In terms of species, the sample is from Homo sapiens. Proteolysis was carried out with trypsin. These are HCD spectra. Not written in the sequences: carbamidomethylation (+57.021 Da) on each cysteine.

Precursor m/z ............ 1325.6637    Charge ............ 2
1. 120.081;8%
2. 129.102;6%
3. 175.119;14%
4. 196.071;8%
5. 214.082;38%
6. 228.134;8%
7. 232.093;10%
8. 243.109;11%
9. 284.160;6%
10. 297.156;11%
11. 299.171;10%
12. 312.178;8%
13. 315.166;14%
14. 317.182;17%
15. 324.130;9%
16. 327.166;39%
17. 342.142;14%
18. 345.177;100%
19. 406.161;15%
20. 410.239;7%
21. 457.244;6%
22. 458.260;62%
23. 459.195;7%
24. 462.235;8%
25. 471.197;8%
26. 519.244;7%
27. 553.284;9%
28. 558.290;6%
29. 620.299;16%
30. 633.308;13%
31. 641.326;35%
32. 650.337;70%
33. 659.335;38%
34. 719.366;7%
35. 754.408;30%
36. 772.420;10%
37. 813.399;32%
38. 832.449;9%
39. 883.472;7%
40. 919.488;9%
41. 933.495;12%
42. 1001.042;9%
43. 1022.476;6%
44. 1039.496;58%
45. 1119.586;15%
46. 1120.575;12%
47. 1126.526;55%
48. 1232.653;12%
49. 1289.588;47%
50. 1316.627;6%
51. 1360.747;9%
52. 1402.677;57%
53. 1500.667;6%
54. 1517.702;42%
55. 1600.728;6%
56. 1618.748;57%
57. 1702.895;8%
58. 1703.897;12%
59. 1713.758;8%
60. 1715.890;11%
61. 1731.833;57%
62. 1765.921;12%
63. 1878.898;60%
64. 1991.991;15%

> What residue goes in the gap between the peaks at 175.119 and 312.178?
Observed 137.059, residue mass 137.059, matched to histidine (H).

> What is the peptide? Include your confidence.
[Carbamyl]-STLINSLFLTDLYSPEYPGPSHR (prob. 0.99)

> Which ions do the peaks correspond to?
175.119 = y1, 312.178 = y2, 553.284 = y5, 650.337 = y6, 813.399 = y7, 1039.496 = y9, 1126.526 = y10, 1289.588 = y11, 1402.677 = y12, 1517.702 = y13, 1618.748 = y14, 1731.833 = y15, 1878.898 = y16, 1991.991 = y17, 232.093 = b2, 345.177 = b3, 458.260 = b4, 659.335 = b6, 772.420 = b7, 919.488 = b8, 633.308 = y6-NH3, 1022.476 = y9-NH3, 1500.667 = y13-NH3, 1600.728 = y14-H2O, 214.082 = b2-H2O, 327.166 = b3-H2O, 641.326 = b6-H2O, 754.408 = b7-H2O, 317.182 = a3, 228.134 = internal-IN, 297.156 = internal-INS-H2O, 315.166 = internal-INS, 462.235 = internal-NSLF, 120.081 = imm(F)

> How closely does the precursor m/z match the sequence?
m/z calculated: 1325.6610. Resulting error: +2.0 ppm.

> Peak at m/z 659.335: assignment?
Assignment for m/z 659.335: b6, i.e. the first 6 residues (STLINS), charge 1+.

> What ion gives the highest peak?
The peak at m/z 345.177 is the ion b3, which here means the first 3 residues (STL), charge 1+.